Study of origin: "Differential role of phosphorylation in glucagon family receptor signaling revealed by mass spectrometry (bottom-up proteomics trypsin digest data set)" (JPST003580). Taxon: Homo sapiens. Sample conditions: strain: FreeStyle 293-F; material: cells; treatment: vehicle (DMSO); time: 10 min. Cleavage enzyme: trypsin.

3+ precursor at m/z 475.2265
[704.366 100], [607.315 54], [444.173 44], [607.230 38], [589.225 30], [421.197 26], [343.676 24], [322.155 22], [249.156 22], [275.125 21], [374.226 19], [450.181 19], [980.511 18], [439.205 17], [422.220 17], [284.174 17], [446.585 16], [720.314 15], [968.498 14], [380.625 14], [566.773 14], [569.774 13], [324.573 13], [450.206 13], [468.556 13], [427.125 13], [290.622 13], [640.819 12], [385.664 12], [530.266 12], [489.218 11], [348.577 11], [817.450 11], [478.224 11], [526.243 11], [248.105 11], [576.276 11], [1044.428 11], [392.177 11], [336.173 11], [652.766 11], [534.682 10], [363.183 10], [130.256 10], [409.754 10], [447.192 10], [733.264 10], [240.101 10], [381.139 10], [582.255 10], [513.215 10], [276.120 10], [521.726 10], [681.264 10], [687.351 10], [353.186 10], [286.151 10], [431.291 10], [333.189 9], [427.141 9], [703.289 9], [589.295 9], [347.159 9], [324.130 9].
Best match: C[Carbamidomethyl]PWYLPWHHK [firm, 99%]
Explained intensity: 35%
Bond coverage: 5 of 9
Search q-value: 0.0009
Cleavage: one end was not made by the enzyme
Stretches of unproven order: C1-W3, W7-H8, H9-K10
Peak identities:
| m/z | ion |
|---|---|
| 284.174 | y2 |
| 607.315 | y4 |
| 704.366 | y5 |
| 817.450 | y6 |
| 980.511 | y7 |
| 444.173 | b3 |
| 607.230 | b4 |
| 720.314 | b5 |
| 589.225 | b4-H2O |
| 421.197 | PWH internal |